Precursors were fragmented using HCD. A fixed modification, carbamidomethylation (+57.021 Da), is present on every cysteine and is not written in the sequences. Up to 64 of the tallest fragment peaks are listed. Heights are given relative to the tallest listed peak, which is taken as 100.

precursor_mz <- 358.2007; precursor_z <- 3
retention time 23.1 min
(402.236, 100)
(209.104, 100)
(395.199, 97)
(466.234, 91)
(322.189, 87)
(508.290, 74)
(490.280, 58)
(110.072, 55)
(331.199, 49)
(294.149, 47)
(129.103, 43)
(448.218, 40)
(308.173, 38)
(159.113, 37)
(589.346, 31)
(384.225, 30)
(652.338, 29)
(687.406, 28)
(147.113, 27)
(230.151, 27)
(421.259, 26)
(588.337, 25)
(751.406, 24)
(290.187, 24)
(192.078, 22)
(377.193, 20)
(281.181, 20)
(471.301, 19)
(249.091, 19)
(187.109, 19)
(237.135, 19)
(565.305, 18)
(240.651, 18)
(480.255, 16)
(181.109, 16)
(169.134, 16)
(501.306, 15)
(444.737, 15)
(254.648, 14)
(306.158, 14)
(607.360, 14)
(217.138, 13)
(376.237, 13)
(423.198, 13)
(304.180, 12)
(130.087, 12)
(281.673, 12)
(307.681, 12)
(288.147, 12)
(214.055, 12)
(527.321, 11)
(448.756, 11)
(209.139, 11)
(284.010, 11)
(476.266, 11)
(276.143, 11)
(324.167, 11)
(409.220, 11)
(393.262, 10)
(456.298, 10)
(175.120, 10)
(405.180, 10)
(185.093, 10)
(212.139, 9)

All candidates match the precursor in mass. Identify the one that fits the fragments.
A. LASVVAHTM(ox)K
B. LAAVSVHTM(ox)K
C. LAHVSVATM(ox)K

C.

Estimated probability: 0.99
Assigned peaks: 147.113 = y1 +K, 294.149 = y2 +M(ox), 395.199 = y3 +T, 466.234 = y4 +A, 565.305 = y5 +V, 652.338 = y6 +S, 751.406 = y7 +V, 444.737 = y8(2+) +H, 480.255 = y9(2+) +A, 322.189 = b3 +LAH, 421.259 = b4 +V, 508.290 = b5 +S, 254.648 = b5(2+), 607.360 = b6 +V, 304.180 = b6(2+), 129.103 = y1-H2O, 130.087 = y1-NH3, 230.151 = y2-CH4SO, 331.199 = y3-CH4SO, 402.236 = y4-CH4SO, 501.306 = y5-CH4SO, 588.337 = y6-CH4SO, 687.406 = y7-CH4SO, 490.280 = b5-H2O, 589.346 = b6-H2O, 393.262 = a4, 159.113 = internal VS-CO, 181.109 = internal AH-CO, 187.109 = internal VS, 209.104 = internal AH, 209.139 = internal HV-CO, 237.135 = internal HV, 249.091 = internal TM(ox), 306.158 = internal HVS-H2O, 308.173 = internal AHV, 324.167 = internal HVS, 110.072 = Imm-H